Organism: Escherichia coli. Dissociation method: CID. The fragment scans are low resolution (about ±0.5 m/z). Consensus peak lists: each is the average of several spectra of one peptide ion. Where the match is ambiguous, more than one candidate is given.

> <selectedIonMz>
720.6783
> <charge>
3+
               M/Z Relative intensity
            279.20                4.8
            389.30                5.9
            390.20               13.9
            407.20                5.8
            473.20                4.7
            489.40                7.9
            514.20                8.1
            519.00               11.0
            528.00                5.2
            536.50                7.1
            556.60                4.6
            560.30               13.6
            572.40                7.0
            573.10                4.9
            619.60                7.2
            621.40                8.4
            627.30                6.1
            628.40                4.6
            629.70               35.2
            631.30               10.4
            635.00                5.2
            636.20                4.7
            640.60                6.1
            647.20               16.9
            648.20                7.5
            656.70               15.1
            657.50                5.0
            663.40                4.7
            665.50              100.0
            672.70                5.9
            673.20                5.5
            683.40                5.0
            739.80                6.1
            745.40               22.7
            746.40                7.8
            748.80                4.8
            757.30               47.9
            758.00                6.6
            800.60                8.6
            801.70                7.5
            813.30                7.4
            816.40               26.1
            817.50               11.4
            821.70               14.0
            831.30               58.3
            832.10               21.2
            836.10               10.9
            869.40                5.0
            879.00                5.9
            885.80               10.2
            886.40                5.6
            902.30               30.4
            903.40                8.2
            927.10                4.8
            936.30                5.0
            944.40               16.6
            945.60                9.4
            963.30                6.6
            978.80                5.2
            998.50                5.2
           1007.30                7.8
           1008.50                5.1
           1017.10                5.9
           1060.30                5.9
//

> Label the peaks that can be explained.
390.20 y4 | 489.40 y5 | 560.30 y6 | 631.30 y7 | 745.40 y8 | 816.40 y9 | 944.40 y10 | 572.40 y12^2 | 629.70 y13^2 | 665.50 y14^2 | 757.30 y16^2 | 821.70 y17^2 | 879.00 y18^2 | 519.00 b4 | 647.20 b5 | 831.30 b7 | 902.30 b8 | 672.70 b12^2 | 800.60 b15^2 | 885.80 b17^2 | 813.30 b7-18 | 648.20 b5+i | 746.40 y8+i | 817.50 y9+i | 903.40 b8+i | 945.60 y10+i

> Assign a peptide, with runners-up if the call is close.
Q(-17.03)EYDQALADAQQANAAVTAAK - 0.99

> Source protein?
Multidrug efflux pump subunit AcrA (acrA, P0AE06), residues 141 to 161.

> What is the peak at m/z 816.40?
The ion observed at m/z 816.40 is y9. It represents the last 9 residues (ANAAVTAAK), charge 1+.

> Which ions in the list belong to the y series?
y4, y5, y6, y7, y8, y9, y10, y12, y13, y14, y16, y17 and y18.

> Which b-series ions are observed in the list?
b4, b5, b7, b8, b12, b15 and b17.